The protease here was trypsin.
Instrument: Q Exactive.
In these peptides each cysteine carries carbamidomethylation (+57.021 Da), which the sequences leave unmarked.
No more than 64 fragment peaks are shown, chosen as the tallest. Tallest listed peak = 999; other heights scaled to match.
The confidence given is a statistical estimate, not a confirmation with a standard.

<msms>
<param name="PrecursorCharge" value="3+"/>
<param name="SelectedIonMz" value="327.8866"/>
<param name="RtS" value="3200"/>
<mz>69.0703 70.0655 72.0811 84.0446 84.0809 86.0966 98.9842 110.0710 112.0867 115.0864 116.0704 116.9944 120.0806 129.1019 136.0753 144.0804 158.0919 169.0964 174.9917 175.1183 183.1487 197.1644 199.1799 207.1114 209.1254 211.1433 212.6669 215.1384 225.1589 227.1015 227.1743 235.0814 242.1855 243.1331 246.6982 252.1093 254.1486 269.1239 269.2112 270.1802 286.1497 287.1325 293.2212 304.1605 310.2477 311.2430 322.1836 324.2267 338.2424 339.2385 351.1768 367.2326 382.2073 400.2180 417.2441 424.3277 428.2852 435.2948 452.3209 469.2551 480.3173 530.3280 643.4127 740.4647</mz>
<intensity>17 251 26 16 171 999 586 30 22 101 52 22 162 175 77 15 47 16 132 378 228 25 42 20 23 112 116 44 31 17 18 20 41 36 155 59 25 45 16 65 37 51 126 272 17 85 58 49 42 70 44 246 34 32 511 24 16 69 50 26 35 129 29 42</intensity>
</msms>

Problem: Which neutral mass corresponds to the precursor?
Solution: The expression (m/z − 1.00728) × 3 evaluates to 980.638 Da.

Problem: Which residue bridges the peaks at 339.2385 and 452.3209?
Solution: The match is leucine or isoleucine (L/I): gap 113.0824, residue mass 113.0841.

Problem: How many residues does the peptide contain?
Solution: Peptide length = 8 residues.

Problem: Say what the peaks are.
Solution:
L/I immonium 86.0966
y(3) 417.2441
y(1) 175.1183
y(2) 304.1605
P immonium 70.0655
int(PI-CO) 183.1487
K-NH3 immonium 84.0809
y(4) 530.3280
int(PI) 211.1433
a(3) 311.2430
b(3) 339.2385
b(4)-NH3 435.2948
y(2)-NH3 287.1325
b(4) 452.3209
int(PIL) 324.2267
y(1)-NH3 158.0919
int(LE-CO) 215.1384
int(IL-CO) 199.1799
y(6) 740.4647
b(2) 242.1855
y(2)-H2O 286.1497
int(LE) 243.1331
y(3)-NH3 400.2180
b(2)-NH3 225.1589
y(5) 643.4127
a(4) 424.3277
y(3)^2+ 209.1254
R-NH3 immonium 112.0867
int(IL) 227.1743
E-H2O immonium 84.0446

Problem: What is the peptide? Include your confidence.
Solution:
- LKPILLER	98%

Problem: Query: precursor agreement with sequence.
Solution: The m/z calculates to 327.8867, so the error is -0.3 ppm.

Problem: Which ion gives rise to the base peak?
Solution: It is L/I immonium at m/z 86.0966: the immonium ion of leucine or isoleucine.

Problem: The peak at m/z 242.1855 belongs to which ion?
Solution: mz=242.1855; ion=b(2); description=the first 2 residues (LK), charge 1+